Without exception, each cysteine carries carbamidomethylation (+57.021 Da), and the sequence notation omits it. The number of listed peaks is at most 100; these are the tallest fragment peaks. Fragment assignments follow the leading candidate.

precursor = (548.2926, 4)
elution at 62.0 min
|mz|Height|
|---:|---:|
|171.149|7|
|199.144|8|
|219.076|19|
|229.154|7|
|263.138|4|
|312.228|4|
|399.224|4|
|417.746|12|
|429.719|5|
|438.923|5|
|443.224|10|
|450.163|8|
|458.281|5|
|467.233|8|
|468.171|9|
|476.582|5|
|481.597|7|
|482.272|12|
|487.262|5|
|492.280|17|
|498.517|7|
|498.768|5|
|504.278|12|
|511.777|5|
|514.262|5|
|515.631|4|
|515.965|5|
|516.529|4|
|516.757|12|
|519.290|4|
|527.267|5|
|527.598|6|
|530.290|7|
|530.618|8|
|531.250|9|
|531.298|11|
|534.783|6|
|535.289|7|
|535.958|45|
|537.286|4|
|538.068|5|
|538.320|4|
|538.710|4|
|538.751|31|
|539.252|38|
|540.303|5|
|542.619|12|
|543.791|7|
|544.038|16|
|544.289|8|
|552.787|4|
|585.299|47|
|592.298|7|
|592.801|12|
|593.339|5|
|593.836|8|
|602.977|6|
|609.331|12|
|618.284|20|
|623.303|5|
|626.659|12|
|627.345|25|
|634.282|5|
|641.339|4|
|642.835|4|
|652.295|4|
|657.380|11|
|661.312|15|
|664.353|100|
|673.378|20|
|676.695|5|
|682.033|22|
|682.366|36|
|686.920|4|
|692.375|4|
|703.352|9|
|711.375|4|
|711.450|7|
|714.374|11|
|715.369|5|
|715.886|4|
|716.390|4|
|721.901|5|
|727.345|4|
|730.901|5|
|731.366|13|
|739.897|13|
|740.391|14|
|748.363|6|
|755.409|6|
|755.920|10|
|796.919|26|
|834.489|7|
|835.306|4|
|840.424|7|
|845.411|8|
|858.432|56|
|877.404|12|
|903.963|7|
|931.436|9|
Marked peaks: 618.284 is y5, 731.366 is y6 +I, 845.411 is y7 +N, 657.380 is y11++, 721.901 is y12++ +E, 535.958 is y13+++ +Y, 585.299 is b5, 748.363 is b6 +Y, 877.404 is b7 +E, 552.787 is b9++ +KV, 609.331 is b10++ +I, 673.378 is b11++ +K, 682.033 is b17+++, 535.289 is y9-NH3++, 544.038 is p-NH3++++, 544.289 is p-NH3++++ M+1, 682.366 is b17+++ M+1
Candidates, best first:
1. RELADYEKVIKNIERGEQ: 0.99
PTMs: none | Matched intensity: 26% | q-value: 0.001 | From protein: Chromatin-remodelling complex ATPase ISWI2 (CHLRE_12g508150v5, Q4JLR9) | Protein's organism: Chlamydomonas reinhardtii | Precursor neutral mass: 2189.141 Da

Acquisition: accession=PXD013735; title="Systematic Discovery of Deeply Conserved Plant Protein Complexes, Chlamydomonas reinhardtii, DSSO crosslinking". The sample derives from Chlamydomonas reinhardtii. The sample: run type: fraction series; strain: UTEX 90; material: whole-cell native extract; treatment: DSSO crosslinking (0.5 mM, 1 hour); extract: size exclusion chromatography fraction of native extract; fraction: SEC fraction 13. Digestion of the proteins employed chymotrypsin. These are CID spectra acquired on Orbitrap Fusion Lumos.